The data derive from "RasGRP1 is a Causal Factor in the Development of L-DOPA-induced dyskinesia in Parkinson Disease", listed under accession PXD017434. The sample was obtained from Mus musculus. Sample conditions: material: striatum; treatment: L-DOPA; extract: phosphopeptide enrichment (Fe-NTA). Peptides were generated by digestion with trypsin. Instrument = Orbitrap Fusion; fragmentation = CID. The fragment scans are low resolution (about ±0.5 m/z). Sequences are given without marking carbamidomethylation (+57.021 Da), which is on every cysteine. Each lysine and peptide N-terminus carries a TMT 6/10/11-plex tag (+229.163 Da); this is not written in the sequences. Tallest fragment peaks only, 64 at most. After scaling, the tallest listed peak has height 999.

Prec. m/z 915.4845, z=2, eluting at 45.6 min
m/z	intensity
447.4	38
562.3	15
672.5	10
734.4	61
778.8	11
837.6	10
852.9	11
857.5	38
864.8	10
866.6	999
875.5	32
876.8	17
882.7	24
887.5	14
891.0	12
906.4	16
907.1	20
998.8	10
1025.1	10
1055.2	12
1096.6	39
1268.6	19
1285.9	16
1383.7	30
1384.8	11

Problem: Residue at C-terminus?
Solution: K (lysine).

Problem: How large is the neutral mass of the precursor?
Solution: Neutral mass: 1828.954 Da; formula: (m/z − 1.00728) × 2.

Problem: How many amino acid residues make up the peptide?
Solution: 10 residues.

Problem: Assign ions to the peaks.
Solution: 447.4 -> y2 | 734.4 -> y5 | 866.6 -> precursor-H3PO4(2+) | 882.7 -> b3 | 998.8 -> b5-H3PO4 | 1096.6 -> b5 | 1383.7 -> b8 | 1384.8 -> b8 M+1

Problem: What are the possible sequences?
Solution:
1. QKS(+79.97)VDGDDAK - 0.99

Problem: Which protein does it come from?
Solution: Synaptotagmin-6 (Syt6, Q9R0N8), residues 215 to 224.